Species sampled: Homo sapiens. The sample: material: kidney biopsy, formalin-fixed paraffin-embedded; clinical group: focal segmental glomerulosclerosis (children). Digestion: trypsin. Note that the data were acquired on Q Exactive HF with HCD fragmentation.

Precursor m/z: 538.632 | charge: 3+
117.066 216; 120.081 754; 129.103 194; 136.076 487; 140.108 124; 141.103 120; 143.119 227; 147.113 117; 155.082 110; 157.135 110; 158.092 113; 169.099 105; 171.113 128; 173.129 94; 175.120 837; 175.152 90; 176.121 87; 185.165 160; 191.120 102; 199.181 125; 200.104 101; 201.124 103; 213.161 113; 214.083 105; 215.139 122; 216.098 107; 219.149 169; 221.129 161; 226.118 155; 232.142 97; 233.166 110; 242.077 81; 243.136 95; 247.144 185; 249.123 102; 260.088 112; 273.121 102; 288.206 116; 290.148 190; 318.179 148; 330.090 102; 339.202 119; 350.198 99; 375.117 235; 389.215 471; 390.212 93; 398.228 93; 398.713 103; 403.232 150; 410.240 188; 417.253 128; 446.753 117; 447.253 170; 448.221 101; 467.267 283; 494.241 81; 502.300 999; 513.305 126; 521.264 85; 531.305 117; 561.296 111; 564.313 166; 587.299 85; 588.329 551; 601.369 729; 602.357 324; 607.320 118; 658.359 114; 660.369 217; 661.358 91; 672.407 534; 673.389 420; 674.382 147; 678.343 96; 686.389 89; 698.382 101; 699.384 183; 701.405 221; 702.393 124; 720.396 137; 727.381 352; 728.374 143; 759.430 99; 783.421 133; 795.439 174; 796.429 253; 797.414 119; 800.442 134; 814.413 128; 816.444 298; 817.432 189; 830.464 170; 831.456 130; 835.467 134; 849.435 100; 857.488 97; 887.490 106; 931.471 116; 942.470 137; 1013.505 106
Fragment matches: 136.076: imm Y | 141.103: a2 | 158.092: y1-NH3 | 169.099: b2 | 175.120: y1 | 176.121: y1 M+1 | 226.118: b3 | 243.136: y4-NH3(2+) | 273.121: y2-NH3 | 290.148: y2 | 339.202: int PGAI | 389.215: y3 | 410.240: b5 | 467.267: b6 | 502.300: y4 | 564.313: b7 | 601.369: y5 | 672.407: y6 | 699.384: a8 | 727.381: b8 | 814.413: b9 | 887.490: y8 | 942.470: b10 | 1013.505: b11
Match: APGAIGPYSQAVLVDR
Probability: 98%
Monoisotopic mass: 1612.8573 Da
Intensity explained: 37%
Protein: 2-iminobutanoate/2-iminopropanoate deaminase (RIDA, P52758)
Location: 14-29
Taxon: Homo sapiens
Precursor neutral mass: 1612.874 Da
Order taken from the database: A1-P2, A4-I5